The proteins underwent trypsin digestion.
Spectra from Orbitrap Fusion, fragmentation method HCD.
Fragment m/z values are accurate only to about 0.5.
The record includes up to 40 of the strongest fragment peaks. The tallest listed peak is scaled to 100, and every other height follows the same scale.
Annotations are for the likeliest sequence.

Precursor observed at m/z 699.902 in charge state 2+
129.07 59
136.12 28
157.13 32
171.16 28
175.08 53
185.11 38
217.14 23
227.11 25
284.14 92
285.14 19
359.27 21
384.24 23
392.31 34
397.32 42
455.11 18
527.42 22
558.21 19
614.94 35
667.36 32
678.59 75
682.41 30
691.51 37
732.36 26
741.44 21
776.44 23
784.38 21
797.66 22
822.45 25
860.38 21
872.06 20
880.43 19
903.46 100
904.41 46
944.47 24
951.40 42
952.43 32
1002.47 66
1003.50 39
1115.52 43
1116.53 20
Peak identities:
732.36 → y6
903.46 → y8 +GN
1002.47 → y9 +V
1115.52 → y10 +L
558.21 → y10^2+
614.94 → y11^2+ +I
171.16 → b2 +GI
284.14 → b3 +I
397.32 → b4 +L
667.36 → b7 +VGN
129.07 → y1-18
904.41 → y8 M+1
1003.50 → y9 M+1
1116.53 → y10 M+1
Sequences that fit:
* GIILVGNEEQKAK, 90%
PTMs: none; Elemental formula: C61H107N17O20; Calculated monoisotopic mass: 1397.7878 Da; Backbone bonds with an ion: 5 of 12; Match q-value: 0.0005; Observed mass: 1397.789 Da; Order not shown by the fragments: G1-I2, G6-N7, E8-K13